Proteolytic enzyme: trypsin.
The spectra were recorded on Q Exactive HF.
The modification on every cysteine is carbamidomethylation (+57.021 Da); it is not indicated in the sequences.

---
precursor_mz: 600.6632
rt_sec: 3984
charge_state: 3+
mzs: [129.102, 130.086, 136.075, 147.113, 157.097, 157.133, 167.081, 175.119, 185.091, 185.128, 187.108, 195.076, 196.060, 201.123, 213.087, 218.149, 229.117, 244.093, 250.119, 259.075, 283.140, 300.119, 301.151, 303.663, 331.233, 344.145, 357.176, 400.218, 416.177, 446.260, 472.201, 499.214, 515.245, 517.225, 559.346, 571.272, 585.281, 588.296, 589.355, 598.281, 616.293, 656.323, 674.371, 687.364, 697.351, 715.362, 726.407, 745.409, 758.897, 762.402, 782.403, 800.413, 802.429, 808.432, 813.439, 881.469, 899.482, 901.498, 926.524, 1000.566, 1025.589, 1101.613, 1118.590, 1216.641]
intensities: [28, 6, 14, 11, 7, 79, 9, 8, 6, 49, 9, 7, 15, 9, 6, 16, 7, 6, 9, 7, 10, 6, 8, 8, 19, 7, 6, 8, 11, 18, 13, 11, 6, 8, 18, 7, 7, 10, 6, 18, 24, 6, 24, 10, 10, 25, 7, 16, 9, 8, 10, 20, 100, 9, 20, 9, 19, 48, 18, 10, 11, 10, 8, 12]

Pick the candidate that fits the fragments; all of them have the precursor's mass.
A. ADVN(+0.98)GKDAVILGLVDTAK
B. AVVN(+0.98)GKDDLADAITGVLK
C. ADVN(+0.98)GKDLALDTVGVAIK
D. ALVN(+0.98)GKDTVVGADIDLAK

Answer: D (ALVN(+0.98)GKDTVVGADIDLAK).

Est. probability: 0.95
Annotation:
| m/z | ion |
|---|---|
| 129.102 | y1-H2O+ |
| 130.086 | y1-NH3+ |
| 147.113 | y1+ |
| 157.097 | VG internal |
| 157.133 | a2+ |
| 185.128 | b2+ |
| 201.123 | y2-NH3+ |
| 218.149 | y2+ |
| 229.117 | DI internal |
| 244.093 | GAD internal |
| 301.151 | N(+0.98)GK internal |
| 331.233 | y3+ |
| 344.145 | DID internal |
| 357.176 | GADI internal |
| 400.218 | VN(+0.98)GK internal |
| 416.177 | N(+0.98)GKD internal |
| 446.260 | y4+ |
| 559.346 | y5+ |
| 674.371 | y6+ |
| 745.409 | y7+ |
| 758.897 | y15++ |
| 782.403 | b8-H2O+ |
| 800.413 | b8+ |
| 802.429 | y8+ |
| 808.432 | y16++ |
| 881.469 | b9-H2O+ |
| 899.482 | b9+ |
| 901.498 | y9+ |
| 1000.566 | y10+ |
| 1101.613 | y11+ |
| 1216.641 | y12+ |